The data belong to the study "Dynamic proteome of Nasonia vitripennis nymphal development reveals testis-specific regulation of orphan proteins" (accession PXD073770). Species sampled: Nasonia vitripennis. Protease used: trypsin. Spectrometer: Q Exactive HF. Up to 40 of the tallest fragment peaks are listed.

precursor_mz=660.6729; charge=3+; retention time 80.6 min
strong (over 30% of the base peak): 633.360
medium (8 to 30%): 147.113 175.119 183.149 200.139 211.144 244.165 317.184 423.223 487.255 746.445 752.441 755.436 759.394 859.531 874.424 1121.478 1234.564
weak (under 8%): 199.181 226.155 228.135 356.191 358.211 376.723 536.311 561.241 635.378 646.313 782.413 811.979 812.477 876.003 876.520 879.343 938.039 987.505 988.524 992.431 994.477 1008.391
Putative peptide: IPKDMYEDELIPLFEK
Confidence in the match: 99%
PTMs: none; Error: +0.4 ppm; Bonds covered: 8 of 15; Precursor neutral mass: 1978.997 Da; Order taken from the database: I1-P2, K3-D8, F14-E15
Labelled peaks:
  147.11 y1+
  183.15 a2+
  211.14 b2+
  226.16 PK internal
  317.18 y5++
  358.21 PLF internal
  423.22 y3+
  487.26 PLFE internal
  536.31 y4+
  561.24 b9++
  633.36 y5+
  746.45 y6+
  859.53 y7+
  992.43 b8+
  1121.48 b9+
  1234.56 b10+